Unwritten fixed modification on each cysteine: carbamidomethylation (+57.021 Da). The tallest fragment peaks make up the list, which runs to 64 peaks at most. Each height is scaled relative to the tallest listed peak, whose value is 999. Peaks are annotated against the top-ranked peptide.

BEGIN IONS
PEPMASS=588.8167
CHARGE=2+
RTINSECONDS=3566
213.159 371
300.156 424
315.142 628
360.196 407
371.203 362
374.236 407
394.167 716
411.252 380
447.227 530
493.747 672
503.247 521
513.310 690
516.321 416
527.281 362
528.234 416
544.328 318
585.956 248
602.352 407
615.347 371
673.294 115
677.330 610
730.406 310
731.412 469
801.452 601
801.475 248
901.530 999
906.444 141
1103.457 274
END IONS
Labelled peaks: 374.24 -> y3 +LNK, 602.35 -> y5 +DI, 730.41 -> y6 +Q, 801.45 -> y7 +A, 447.23 -> b4, 673.29 -> b6-NH3
Ranked matches: {"EFVAQDILNK": "90%"}
PTMs: none; Formula: C53H85N13O17; Monoisotopic mass: 1175.6186 Da; Precursor error: +0.2 ppm; Intensity explained: 19%; Bonds covered: 4 of 9; Taxon: Flavobacterium johnsoniae; Precursor neutral mass: 1175.619 Da; Order taken from the database: E1-V3, D6-I7, L8-K10

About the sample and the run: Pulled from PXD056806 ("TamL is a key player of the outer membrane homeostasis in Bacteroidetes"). Species of origin: Flavobacterium johnsoniae. Conditions of this sample: medium: CYE medium. The digesting enzyme was trypsin. Which instrument? timsTOF Pro.